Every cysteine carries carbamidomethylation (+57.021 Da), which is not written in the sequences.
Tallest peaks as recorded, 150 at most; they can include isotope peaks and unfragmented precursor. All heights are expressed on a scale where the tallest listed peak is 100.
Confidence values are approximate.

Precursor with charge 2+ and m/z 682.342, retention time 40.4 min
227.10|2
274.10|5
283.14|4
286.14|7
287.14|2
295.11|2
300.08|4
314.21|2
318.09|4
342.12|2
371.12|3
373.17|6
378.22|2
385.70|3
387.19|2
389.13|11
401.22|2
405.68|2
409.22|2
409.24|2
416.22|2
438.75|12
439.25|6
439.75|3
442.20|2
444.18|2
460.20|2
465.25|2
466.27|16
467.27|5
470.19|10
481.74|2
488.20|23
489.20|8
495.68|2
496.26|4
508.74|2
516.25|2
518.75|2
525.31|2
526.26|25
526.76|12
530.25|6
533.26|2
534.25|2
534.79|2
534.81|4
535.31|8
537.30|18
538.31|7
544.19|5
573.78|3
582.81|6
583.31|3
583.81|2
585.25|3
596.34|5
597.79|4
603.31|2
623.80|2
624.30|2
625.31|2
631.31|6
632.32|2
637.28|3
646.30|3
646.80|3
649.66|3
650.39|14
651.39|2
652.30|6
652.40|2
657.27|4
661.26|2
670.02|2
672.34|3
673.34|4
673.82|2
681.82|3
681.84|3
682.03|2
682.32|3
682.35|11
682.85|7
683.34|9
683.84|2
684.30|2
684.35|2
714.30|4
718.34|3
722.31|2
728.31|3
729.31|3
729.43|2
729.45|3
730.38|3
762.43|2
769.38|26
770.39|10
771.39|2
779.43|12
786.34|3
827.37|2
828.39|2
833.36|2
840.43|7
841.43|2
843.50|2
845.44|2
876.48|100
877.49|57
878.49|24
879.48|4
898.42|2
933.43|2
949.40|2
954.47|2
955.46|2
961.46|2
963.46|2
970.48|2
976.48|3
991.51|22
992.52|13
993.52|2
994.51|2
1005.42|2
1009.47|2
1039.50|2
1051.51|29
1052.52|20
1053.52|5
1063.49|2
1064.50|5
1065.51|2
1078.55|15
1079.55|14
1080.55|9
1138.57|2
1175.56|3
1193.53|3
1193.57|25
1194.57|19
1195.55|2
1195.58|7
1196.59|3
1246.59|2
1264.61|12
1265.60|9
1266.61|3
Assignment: VADSDPEIAGYVK
Certainty: 0.99
Other contenders: nothing close
Theoretical neutral mass: 1362.6667 Da; Backbone bonds with an ion: 10 of 12; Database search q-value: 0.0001; Measured neutral mass: 1362.669 Da
Assignments:
mz,ion
876.48,y8
877.49,y8 M+1
1193.57,y11
878.49,y8 M+2
488.20,b5
991.51,y9
1194.57,y11 M+1
537.30,y5
466.27,y4
1078.55,y10
1079.55,y10 M+1
650.39,y6
992.52,y9 M+1
1264.61,y12
438.75,y8^2+
779.43,y7
389.13,internal ADSD
682.35,p^2+
470.19,b5-H2O
683.34,p^2+ M+2
1265.60,y12 M+1
1080.55,y10 M+2
489.20,b5 M+1
286.14,b3
1195.58,y11 M+2
538.31,y5 M+1
682.85,p^2+ M+1
439.25,y8^2+ M+1
631.31,internal PEIAGY
373.17,b4
467.27,y4 M+1
274.10,internal ADS
318.09,internal DSD
673.34,p-H2O^2+
714.30,b7
496.26,y9^2+
300.08,internal DSD-H2O
1196.59,y11 M+3
1266.61,y12 M+2
1175.56,y11-H2O
585.25,b6
651.39,y6 M+1
409.24,y3
624.30,y12-NH3^2+
993.52,y9 M+2
683.84,p^2+ M+3
287.14,b3 M+1
460.20,a5
827.37,b8
623.80,y12-H2O^2+
652.40,y6 M+2
632.32,internal PEIAGY M+1
898.42,b9
1246.59,y12-H2O

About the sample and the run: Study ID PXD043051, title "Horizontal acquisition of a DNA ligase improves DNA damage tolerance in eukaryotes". The sample was sourced from Adineta vaga. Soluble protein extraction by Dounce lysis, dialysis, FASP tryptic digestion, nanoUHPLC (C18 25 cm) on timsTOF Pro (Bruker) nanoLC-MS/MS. Protease: trypsin. Instrument for these spectra: timsTOF Pro.